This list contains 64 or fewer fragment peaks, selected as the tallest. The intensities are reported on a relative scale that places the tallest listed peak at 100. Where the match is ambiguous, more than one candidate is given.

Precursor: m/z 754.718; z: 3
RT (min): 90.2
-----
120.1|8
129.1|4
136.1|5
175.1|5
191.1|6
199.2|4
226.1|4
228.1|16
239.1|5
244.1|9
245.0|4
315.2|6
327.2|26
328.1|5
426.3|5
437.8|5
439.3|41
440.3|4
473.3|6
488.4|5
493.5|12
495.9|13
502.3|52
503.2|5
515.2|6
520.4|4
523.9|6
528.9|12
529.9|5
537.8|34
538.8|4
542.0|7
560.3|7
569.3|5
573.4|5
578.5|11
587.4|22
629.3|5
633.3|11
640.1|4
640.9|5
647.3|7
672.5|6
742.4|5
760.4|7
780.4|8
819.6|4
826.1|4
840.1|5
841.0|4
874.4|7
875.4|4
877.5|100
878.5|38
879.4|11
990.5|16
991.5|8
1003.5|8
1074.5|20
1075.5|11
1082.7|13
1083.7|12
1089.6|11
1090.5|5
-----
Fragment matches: 136.1 immonium Y, 175.1 y1, 239.1 b2, 327.2 y3-H2O, 437.8 b8²⁺, 439.3 y7²⁺, 473.3 y4, 495.9 y8²⁺, 502.3 b9²⁺, 528.9 b10-H2O²⁺, 537.8 b10²⁺, 560.3 b5, 578.5 b11-H2O²⁺, 587.4 b11²⁺, 629.3 b6-H2O, 633.3 y5, 647.3 b6, 760.4 b7, 780.4 y6, 874.4 b8, 875.4 b8 iso1, 877.5 y7, 878.5 y7 iso1, 990.5 y8, 991.5 y8 iso1, 1003.5 b9, 1074.5 b10, 1075.5 b10 iso1, 1089.6 y9, 1090.5 y9 iso1
Peptide call: THSYASLNEAVVLPFC[Carbamidomethyl]QIGR
Chance of being right: 99%
Intensity explained: 70% | Cleavages seen: 14 of 19 | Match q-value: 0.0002 | Source protein: Glucose-1-phosphate adenylyltransferase (glgC, A0A147J6S2) | Position in protein: 349-368 | Neutral mass: 2261.132 Da

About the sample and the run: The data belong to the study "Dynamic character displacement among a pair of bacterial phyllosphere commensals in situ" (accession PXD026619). The study covers Rhizobium sp. Leaf68 and Sphingomonas sp. Leaf257. Digest: trypsin. Mass spectrometer: Orbitrap Fusion. Fragmentation method: HCD. Expect fragment mass errors of up to 0.5 m/z.